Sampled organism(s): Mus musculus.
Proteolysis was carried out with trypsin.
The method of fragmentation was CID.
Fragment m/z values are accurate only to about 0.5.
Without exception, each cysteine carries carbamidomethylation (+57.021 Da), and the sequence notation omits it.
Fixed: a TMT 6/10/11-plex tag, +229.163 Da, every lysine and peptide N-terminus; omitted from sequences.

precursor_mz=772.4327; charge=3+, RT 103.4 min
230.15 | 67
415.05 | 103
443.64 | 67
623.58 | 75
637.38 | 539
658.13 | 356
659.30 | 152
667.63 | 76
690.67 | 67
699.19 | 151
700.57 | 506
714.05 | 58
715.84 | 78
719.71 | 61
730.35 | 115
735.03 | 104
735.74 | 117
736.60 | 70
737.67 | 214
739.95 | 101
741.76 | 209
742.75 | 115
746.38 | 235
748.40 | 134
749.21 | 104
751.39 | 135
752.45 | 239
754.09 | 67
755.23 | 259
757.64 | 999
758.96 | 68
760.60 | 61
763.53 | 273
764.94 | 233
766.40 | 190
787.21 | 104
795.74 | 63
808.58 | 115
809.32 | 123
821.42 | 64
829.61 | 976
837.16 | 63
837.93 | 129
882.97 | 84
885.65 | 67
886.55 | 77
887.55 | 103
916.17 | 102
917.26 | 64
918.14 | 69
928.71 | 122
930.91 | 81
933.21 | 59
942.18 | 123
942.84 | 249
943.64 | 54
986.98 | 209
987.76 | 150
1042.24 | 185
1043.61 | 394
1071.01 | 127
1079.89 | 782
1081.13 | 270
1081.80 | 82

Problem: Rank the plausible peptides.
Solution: ILSDEEKPVFGPLPCR
P(correct): 99%
Close rivals: none found

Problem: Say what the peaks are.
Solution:
* 829.61 = y12(2+)
* 637.38 = b7(2+)
* 700.57 = y10(2+)
* 658.13 = b4
* 942.84 = b13(2+)
* 764.94 = y11(2+)
* 986.98 = y15(2+)
* 766.40 = parent-H2O(3+)
* 1042.24 = y9
* 659.30 = b4+i
* 699.19 = y6
* 1071.01 = b15(2+)
* 809.32 = b10(2+)
* 735.74 = b9(2+)
* 787.21 = b5
* 916.17 = b6
* 885.65 = b12(2+)
* 917.26 = b6+i
* 837.16 = b11(2+)

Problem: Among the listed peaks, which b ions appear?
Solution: b4, b5, b6, b7, b9, b10, b11, b12, b13 and b15.

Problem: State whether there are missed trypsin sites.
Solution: None present.

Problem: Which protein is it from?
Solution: E3 ubiquitin-protein ligase UBR2 (Ubr2, Q6WKZ8), residues 1346 to 1361.

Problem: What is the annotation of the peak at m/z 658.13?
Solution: Peak at m/z 658.13, assigned b4: the first 4 residues (ILSD), charge 1+.